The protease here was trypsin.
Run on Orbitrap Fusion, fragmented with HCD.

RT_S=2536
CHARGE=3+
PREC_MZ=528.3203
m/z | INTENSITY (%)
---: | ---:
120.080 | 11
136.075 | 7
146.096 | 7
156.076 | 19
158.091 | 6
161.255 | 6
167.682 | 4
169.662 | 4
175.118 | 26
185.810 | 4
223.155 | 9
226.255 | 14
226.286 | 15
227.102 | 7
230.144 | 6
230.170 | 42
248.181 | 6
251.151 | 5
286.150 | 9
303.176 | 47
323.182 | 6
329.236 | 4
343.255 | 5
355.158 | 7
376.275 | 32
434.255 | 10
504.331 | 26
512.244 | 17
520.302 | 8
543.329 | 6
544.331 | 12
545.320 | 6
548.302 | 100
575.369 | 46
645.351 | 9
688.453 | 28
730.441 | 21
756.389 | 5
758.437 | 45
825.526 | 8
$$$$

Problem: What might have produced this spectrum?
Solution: (tmt)-FGNPLHIAQK(tmt)
Confidence: confident

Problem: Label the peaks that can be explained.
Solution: 376.275 [y1], 504.331 [y2], 575.369 [y3], 688.453 [y4], 434.255 [b2], 548.302 [b3], 645.351 [b4], 758.437 [b5], 520.302 [a3], 730.441 [a5], 223.155 [internal LH-CO], 251.151 [internal LH], 120.080 [imm. F], 230.170 [whole tag]